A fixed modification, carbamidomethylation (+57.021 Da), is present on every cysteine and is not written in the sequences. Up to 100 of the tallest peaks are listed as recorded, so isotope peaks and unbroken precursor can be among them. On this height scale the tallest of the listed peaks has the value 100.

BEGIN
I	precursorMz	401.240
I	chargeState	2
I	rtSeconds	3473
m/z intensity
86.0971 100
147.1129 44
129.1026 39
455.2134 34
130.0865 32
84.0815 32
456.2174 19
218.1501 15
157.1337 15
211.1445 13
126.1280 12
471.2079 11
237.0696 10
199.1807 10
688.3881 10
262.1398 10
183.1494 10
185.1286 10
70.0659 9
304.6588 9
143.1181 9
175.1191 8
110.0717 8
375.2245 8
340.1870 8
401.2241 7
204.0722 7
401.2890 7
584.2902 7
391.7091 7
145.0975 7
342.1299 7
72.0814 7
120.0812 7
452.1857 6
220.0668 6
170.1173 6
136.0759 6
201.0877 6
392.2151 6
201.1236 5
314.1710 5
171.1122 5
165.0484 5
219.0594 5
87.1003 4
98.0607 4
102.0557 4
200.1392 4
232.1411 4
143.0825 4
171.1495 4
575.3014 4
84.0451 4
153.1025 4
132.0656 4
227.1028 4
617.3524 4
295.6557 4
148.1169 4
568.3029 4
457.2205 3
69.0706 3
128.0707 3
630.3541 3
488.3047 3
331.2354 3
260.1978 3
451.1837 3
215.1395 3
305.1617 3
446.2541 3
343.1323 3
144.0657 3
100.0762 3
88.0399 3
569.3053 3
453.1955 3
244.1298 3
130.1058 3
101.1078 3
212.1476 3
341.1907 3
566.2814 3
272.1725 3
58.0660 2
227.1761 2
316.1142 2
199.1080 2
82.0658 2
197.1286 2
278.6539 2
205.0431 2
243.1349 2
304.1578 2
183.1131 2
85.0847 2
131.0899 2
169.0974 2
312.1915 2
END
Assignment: IAEILDK, probability 99%
Modifications: none; Calculated monoisotopic mass: 800.4644 Da; Matched intensity: 44%; Protein: Endocytosis protein RME-8 (rme-8, G5ED36); Location: 2210-2216; Precursor neutral mass: 800.465 Da; Order taken from the database: none
Fragment annotation: imm L/I at 86.0971 | y1 at 147.1129 | y1-H2O at 129.1026 | y1-NH3 at 130.0865 | imm K-NH3 at 84.0815 | a2 at 157.1337 | y6 at 688.3881 | y2 at 262.1398 | b2 at 185.1286 | y3 at 375.2245 | b3 at 314.1710 | imm L/I iso1 at 87.1003 | imm E at 102.0557 | imm E-H2O at 84.0451 | y5 at 617.3524 | y1 iso1 at 148.1169 | y4 at 488.3047 | imm D at 88.0399 | y2-H2O at 244.1298 | y1-H2O iso1 at 130.1058 | imm K at 101.1078 | imm K-NH3 iso1 at 85.0847 | y1-NH3 iso1 at 131.0899

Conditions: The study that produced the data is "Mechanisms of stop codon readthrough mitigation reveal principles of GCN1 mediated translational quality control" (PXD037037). The study covers Caenorhabditis elegans and Homo sapiens. Protease for the digest: trypsin. Acquisition: HCD on Q Exactive HF.